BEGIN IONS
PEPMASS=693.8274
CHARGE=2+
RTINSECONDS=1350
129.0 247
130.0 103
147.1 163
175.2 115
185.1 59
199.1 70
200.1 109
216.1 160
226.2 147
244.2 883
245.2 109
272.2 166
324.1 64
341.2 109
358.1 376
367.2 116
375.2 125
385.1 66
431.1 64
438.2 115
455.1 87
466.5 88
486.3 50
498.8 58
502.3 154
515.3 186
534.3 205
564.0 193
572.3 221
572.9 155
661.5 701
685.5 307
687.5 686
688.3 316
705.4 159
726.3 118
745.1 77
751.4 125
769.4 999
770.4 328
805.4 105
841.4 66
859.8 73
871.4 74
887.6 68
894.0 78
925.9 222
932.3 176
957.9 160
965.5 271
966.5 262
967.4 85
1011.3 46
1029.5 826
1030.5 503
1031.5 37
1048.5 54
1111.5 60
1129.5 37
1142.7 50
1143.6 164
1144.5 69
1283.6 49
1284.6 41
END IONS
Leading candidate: NENPYPAVAM[+15.9949]HK (99%)
Modifications: oxidation on M10; Error: +0.3 ppm; Share of listed intensity explained: 49%; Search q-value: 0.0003; Protein match: Myotubularin-related protein 5 (Sbf1, Q6ZPE2); Location: 477-488; Neutral mass: 1385.640 Da; Order not fixed by the main ion series: N1-E2, P6-V8, M10-H11
Annotation:
  769.4 y7+
  244.2 b2+
  1029.5 y9+
  1030.5 y9+ 13C
  358.1 b3+
  770.4 y7+ 13C
  129.0 y1-H2O+
  572.3 y10++
  515.3 y9++
  1143.6 y10+
  147.1 y1+
  216.1 a2+
  502.3 y4+
  226.2 b2-H2O+
  751.4 y7-H2O+
  438.2 b4-NH3+
  341.2 b3-NH3+
  455.1 b4+
  1144.5 y10+ 13C
  431.1 y3+

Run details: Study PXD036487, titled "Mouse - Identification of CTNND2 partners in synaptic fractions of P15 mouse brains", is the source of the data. Sample from Mus musculus. Brain subcellular fractionation gave CHAPS-solubilised synaptic membranes; co-IP used anti-CTNND2 or IgG cross-linked to protein G magnetic beads; on-bead trypsin/LysC digestion; C18 StageTip desalting; LC-MS/MS on an Orbitrap Fusion. Sample conditions: strain: Swiss; material: brain synaptic membrane fraction; time: postnatal day 15. Peptides were generated by digestion with trypsin. The mass spectrometer used was Orbitrap Fusion, with HCD as the fragmentation method. Fragment m/z values are accurate only to about 0.5.